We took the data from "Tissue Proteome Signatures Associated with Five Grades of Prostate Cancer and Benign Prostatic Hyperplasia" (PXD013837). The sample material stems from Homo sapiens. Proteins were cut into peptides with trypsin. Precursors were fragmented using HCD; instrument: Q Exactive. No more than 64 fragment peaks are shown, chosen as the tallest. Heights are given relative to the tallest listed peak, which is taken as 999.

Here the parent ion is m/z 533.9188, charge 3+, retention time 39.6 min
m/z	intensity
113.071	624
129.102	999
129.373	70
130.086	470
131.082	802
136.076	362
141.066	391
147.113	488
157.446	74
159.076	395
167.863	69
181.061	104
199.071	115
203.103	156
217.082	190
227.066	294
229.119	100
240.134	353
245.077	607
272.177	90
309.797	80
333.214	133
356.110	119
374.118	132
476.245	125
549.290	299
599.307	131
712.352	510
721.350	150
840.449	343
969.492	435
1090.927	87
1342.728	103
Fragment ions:
147.113: y1 +K
333.214: y3 +SV
549.290: y5 +SE
712.352: y6 +Y
840.449: y7 +K
969.492: y8 +E
599.307: y10++ +EV
721.350: y12++ +ED
159.076: b2 +GT
129.102: y1-H2O
130.086: y1-NH3
476.245: y8-H2O++
141.066: b2-H2O
131.082: a2
199.071: int. SE-H2O
217.082: int. SE
227.066: int. ED-H2O
229.119: int. EV
245.077: int. ED
356.110: int. EDE-H2O
374.118: int. EDE
136.076: immonium Y
Suggested sequence: GTEDEVEKYSESVK
P(correct): 0.99
Modifications: none
Molecular formula: C67H106N16O29
Monoisotopic mass: 1598.7312 Da
Precursor error: +2.1 ppm
Matched intensity: 81%
From protein: Tropomyosin beta chain (TPM2, P07951)
Order not fixed by the main ion series: G1-T2, E3-D4, E5-V6, S10-E11, S12-V13